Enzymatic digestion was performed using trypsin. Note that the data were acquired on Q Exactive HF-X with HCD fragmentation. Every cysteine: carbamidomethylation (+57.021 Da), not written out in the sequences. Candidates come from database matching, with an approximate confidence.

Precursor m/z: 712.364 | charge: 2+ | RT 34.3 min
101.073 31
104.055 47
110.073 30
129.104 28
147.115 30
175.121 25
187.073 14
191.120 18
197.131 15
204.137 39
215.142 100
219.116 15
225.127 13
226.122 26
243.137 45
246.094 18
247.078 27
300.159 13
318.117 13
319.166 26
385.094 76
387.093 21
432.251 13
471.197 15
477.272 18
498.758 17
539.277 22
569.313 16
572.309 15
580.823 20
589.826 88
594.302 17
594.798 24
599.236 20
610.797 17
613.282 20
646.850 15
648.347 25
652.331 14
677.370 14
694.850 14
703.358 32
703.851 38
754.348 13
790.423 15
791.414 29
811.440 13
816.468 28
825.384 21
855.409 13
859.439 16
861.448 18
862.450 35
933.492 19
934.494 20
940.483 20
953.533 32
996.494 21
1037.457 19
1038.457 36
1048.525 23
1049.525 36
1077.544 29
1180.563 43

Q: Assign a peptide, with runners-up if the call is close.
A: AFQHEIEHLDGK (99%)

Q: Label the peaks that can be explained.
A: imm. Q 101.073 | imm. H 110.073 | y1-18 129.104 | y1 147.115 | a2 191.120 | y2 204.137 | b2 219.116 | y3 319.166 | y4 432.251 | y9^2+ 539.277 | y5 569.313 | y10-18^2+ 594.302 | y10-17^2+ 594.798 | b10^2+ 610.797 | b5 613.282 | precursor-18^2+ 703.358 | precursor-17^2+ 703.851 | y7 811.440 | b7 855.409 | y8 940.483 | y9 1077.544

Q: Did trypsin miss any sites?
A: No missed sites.

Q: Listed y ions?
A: y1, y2, y3, y4, y5, y7, y8 and y9.

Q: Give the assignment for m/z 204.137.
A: The peak at m/z 204.137 is the ion y2, which here means the last 2 residues (GK), charge 1+.

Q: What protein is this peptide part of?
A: Peptide deformylase (def, A0AAW8RDC9, Carnobacterium divergens), residues 129 to 140 (other genes whose proteins hold it: 1).